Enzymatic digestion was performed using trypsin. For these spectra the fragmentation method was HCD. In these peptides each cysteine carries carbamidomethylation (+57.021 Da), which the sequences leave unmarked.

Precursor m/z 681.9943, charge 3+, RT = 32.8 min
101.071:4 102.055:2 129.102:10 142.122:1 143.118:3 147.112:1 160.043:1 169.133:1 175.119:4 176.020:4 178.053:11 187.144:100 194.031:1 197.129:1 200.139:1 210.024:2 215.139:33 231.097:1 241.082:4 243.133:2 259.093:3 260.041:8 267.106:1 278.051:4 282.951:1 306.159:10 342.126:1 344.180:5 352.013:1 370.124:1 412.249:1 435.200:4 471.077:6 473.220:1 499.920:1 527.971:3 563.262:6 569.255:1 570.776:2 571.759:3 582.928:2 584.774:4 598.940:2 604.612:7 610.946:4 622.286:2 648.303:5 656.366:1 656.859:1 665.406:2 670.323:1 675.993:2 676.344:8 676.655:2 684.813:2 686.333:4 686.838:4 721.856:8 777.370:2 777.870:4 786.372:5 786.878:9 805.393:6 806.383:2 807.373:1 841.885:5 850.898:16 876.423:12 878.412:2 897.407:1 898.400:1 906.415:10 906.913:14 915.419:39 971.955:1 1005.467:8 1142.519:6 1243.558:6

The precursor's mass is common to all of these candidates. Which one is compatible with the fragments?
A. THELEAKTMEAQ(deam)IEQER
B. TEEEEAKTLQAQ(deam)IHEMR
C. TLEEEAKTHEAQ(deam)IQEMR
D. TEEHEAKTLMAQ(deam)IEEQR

C, that is, TLEEEAKTHEAQ(deam)IQEMR.

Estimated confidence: confident
Interpreted peaks: imm Q 101.071, imm E 102.055, y1 175.119, a2 187.144, b2-18 197.129, internal AK 200.139, b2 215.139, internal EE-28 231.097, internal EE-18 241.082, internal LE 243.133, internal EE 259.093, internal HE 267.106, y2 306.159, b3 344.180, y3 435.200, b4 473.220, y4 563.262, y9^2 571.759, b10^2 584.774, y10^2 622.286, prec-18^3 675.993, y5 676.344, b12^2 684.813, y11^2 686.333, y11^2 iso1 686.838, y12^2 721.856, y13-18^2 777.370, y13-17^2 777.870, y13^2 786.372, y13^2 iso1 786.878, y6 805.393, y14-18^2 841.885, y14^2 850.898, y7 876.423, y15-18^2 906.415, y15-17^2 906.913, y15^2 915.419, y16^2 971.955, y8 1005.467, y9 1142.519, y10 1243.558